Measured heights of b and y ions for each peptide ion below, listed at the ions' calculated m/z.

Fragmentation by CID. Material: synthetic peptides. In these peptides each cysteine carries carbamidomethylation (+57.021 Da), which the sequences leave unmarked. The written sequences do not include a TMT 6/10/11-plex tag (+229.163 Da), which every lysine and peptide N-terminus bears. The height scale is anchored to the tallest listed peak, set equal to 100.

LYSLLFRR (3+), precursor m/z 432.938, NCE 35
166.114 2 y2 2+
175.119 58 y1
239.648 11 y3 2+
296.190 32 y4 2+
331.220 10 y2
343.254 20 b1
352.732 15 y5 2+
396.248 10 y6 2+
478.288 58 y3
506.318 20 b2
561.847 100 b7 2+
591.373 14 y4
593.350 67 b3
706.434 64 b4
791.489 1 y6
819.518 14 b5
966.586 6 b6

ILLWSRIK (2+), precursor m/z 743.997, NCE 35
343.254 69 b1
376.276 98 y1
456.338 68 b2
459.790 1 y5 2+
489.360 32 y2
499.821 28 b6 2+
516.332 6 y6 2+
556.363 10 b7 2+
569.422 85 b3
572.874 17 y7 2+
645.461 10 y3
732.493 43 y4
755.502 11 b4
842.534 18 b5
918.572 81 y5
998.635 26 b6
1031.656 58 y6
1111.719 32 b7
1144.740 100 y7

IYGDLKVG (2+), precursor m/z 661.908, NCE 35
343.254 43 b1
490.784 2 y7 2+
506.318 17 b2
532.366 14 y3
563.339 8 b3
574.858 100 b6 2+
624.392 59 b7 2+
645.450 89 y4
678.366 77 b4
760.477 5 y5
791.450 6 b5
817.498 18 y6
980.561 30 y7
1148.708 4 b6

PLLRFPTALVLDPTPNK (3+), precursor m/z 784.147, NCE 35
294.189 10 y3 2+
344.713 2 y4 2+
355.250 2 b4 2+
376.276 16 y1
393.240 7 y5 2+
428.784 1 b5 2+
440.307 3 b2
450.753 3 y6 2+
477.310 2 b6 2+
490.319 7 y2
507.295 1 y7 2+
527.834 3 b7 2+
553.391 3 b3
556.829 1 y8 2+
563.353 15 b8 2+
587.371 100 y3
613.371 2 y9 2+
619.895 63 b9 2+
648.890 2 y10 2+
669.429 68 b10 2+
688.419 11 y4
699.414 4 y11 2+
709.492 5 b4
725.971 39 b11 2+
747.940 14 y12 2+
785.472 5 y5
821.474 1 y13 2+
832.011 9 b13 2+
856.561 3 b5
882.535 17 b14 2+
899.525 2 y14 2+
900.499 22 y6
931.061 2 b15 2+
956.067 1 y15 2+
988.083 3 b16 2+
1012.609 2 y16 2+
1013.583 14 y7
1054.661 3 b7
1112.651 2 y8
1125.698 3 b8
1225.735 1 y9
1238.782 8 b9
1337.851 10 b10
1450.935 4 b11
1565.962 14 b12

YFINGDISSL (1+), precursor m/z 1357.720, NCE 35
393.234 3 b1
540.302 12 b2
653.386 15 b3
767.429 13 b4
824.450 6 b5
939.477 100 b6
965.494 2 y9
1052.561 39 b7
1139.593 27 b8
1226.625 57 b9

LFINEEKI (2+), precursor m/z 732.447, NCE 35
343.254 14 b1
487.790 5 y6 2+
489.360 3 y2
490.323 10 b2
561.324 4 y7 2+
603.407 7 b3
618.402 3 y3
666.900 100 b7 2+
717.450 2 b4
861.488 3 y5
974.572 11 y6
975.535 6 b6
1121.640 19 y7

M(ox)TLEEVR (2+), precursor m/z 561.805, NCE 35
175.119 9 y1
274.187 100 y2
377.206 3 b1
403.230 15 y3
478.253 2 b2
532.273 4 y4
591.337 4 b3
645.357 6 y5
720.380 15 b4
746.404 7 y6
849.423 83 b5
948.491 11 b6

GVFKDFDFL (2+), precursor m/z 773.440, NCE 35
386.260 2 b2
445.797 2 b4 2+
503.310 25 b5 2+
576.845 3 b6 2+
634.358 100 b7 2+
707.892 8 b8 2+
1013.551 1 y6
1160.619 2 y7

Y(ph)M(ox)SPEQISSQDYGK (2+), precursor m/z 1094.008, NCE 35
376.276 4 y1
433.297 6 y2
473.200 5 b1
563.801 1 y8 2+
596.361 51 y3
620.235 2 b2
627.830 1 y9 2+
707.267 3 b3
711.387 9 y4
740.878 1 y11 2+
804.320 2 b4
839.446 5 y5
926.478 12 y6
933.363 13 b5
1013.510 100 y7
1061.421 13 b6
1126.594 11 y8
1174.505 15 b7
1254.653 10 y9
1261.537 1 b8
1383.695 2 y10
1476.628 3 b10
1480.748 18 y11
1567.780 5 y12
1591.655 24 b11
1714.816 3 y13
1754.718 4 b12
1811.740 2 b13

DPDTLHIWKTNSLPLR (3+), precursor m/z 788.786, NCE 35
345.197 25 b1
385.256 8 y3
442.250 2 b2
454.737 13 b6 2+
498.340 10 y4
511.279 3 b7 2+
557.277 30 b3
579.364 5 y8 2+
585.372 4 y5
658.325 7 b4
672.404 18 y9 2+
699.415 7 y6
728.945 24 y10 2+
771.409 17 b5
797.475 8 y11 2+
800.462 10 y7
833.472 2 b10 2+
854.017 1 y12 2+
890.493 4 b11 2+
904.541 65 y13 2+
908.468 11 b6
934.009 11 b12 2+
962.054 3 y14 2+
990.551 7 b13 2+
1010.581 100 y15 2+
1021.552 6 b7
1039.078 1 b14 2+
1095.620 11 b15 2+
1157.720 5 y8
1207.631 1 b8
1343.800 9 y9
1456.884 3 y10